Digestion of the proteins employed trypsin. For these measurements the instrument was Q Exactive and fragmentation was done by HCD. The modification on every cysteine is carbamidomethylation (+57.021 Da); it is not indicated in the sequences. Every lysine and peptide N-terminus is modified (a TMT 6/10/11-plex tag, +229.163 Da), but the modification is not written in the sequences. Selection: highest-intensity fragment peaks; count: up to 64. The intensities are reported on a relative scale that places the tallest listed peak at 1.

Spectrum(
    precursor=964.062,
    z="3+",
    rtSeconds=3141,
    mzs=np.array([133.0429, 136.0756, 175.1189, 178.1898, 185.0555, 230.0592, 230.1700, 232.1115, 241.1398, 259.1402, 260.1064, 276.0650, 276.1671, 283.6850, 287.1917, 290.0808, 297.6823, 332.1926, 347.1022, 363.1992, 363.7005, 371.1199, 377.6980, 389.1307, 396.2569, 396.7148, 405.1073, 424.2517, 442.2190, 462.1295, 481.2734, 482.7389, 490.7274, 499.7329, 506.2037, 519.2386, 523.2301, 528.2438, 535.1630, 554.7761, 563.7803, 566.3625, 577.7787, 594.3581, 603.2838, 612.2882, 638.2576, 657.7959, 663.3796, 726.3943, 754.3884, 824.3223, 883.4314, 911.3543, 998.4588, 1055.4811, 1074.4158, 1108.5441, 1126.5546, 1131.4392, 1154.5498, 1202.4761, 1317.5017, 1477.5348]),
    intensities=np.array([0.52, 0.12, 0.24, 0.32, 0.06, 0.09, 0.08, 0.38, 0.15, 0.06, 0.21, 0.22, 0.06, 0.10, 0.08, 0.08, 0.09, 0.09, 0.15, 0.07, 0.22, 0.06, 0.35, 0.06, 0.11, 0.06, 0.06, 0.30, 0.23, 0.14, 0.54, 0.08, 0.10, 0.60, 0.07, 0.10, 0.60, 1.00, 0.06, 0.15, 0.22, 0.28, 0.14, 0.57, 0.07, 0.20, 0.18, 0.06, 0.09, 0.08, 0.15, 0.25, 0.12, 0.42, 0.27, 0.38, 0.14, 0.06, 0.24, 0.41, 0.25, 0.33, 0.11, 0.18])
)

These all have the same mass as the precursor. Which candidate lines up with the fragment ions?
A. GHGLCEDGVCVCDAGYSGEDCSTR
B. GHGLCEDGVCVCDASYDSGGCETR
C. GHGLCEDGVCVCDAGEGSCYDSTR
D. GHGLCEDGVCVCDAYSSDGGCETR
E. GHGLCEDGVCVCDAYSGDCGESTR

A
Per candidate, the matched b and y ions number 29 for A, 23 for B, 25 for C, 23 for D and 25 for E.

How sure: 99%
Fragment assignments:
* 133.0429 = immonium C(cam)
* 136.0756 = immonium Y
* 175.1189 = y_1
* 230.1700 = tag ion
* 232.1115 = int. VC-CO
* 241.1398 = b_3^2
* 259.1402 = y_2-NH3
* 260.1064 = int. VC
* 276.0650 = int. CD
* 276.1671 = y_2
* 287.1917 = b_1
* 290.0808 = int. CE
* 297.6823 = b_4^2
* 347.1022 = int. CDA
* 363.1992 = y_3
* 377.6980 = b_5^2
* 389.1307 = int. SGED
* 396.2569 = a_2
* 405.1073 = int. CED
* 424.2517 = b_2
* 442.2190 = b_6^2
* 462.1295 = int. CEDG
* 481.2734 = b_3
* 490.7274 = b_7-H2O^2
* 499.7329 = b_7^2
* 506.2037 = y_4-NH3
* 519.2386 = b_8-H2O^2
* 523.2301 = y_4
* 528.2438 = b_8^2
* 535.1630 = int. CVCD
* 566.3625 = a_4
* 577.7787 = b_9^2
* 594.3581 = b_4
* 638.2576 = y_5
* 657.7959 = b_10^2
* 726.3943 = a_5
* 754.3884 = b_5
* 824.3223 = y_7
* 883.4314 = b_6
* 911.3543 = y_8
* 998.4588 = b_7
* 1055.4811 = b_8
* 1074.4158 = y_9
* 1126.5546 = a_9
* 1131.4392 = y_10
* 1154.5498 = b_9
* 1202.4761 = y_11
* 1317.5017 = y_12
* 1477.5348 = y_13